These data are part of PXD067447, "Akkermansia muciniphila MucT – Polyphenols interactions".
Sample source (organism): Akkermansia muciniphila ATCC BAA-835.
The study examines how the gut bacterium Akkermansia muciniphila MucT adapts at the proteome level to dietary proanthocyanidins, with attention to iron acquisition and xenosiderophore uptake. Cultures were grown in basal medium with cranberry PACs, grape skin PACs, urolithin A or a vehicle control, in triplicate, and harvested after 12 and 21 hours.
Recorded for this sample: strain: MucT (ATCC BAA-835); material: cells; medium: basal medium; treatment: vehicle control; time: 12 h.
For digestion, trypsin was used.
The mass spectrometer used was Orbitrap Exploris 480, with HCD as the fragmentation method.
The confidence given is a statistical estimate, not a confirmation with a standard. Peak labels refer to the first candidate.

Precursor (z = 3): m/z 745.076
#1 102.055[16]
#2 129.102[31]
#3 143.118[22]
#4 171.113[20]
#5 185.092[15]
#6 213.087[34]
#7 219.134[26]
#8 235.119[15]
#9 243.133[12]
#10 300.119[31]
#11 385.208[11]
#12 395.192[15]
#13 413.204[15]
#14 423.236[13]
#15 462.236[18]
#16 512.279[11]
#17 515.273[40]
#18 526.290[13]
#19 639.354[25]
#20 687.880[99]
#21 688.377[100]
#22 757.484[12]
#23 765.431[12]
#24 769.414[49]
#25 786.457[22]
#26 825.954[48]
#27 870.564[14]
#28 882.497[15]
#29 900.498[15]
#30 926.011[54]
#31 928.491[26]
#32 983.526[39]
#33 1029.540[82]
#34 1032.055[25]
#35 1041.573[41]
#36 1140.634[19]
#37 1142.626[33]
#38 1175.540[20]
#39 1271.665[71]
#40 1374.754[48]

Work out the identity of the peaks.
143.12 -> a2 | 171.11 -> b2 | 185.09 -> internal-PD-CO | 213.09 -> internal-PD | 235.12 -> internal-PH | 300.12 -> internal-PDS | 413.20 -> internal-PDSI | 423.24 -> y3 | 526.29 -> internal-PDSIL | 639.35 -> y10 2+ | 687.88 -> y11 2+ | 688.38 -> y11 2+ iso1 | 765.43 -> y6 | 769.41 -> y12 2+ | 825.95 -> y13 2+ | 882.50 -> y14 2+ | 926.01 -> y15 2+ | 928.49 -> y7 | 983.53 -> y16 2+ | 1032.06 -> y17 2+ | 1041.57 -> y8 | 1140.63 -> y9 | 1374.75 -> y11

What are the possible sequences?
  VAPDSILYPHVLYVKDTFR (confidence 0.99)

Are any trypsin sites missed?
1, located after K15.

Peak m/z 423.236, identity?
m/z 423.236 is labelled y3, which refers to the last 3 residues (TFR), charge 1+.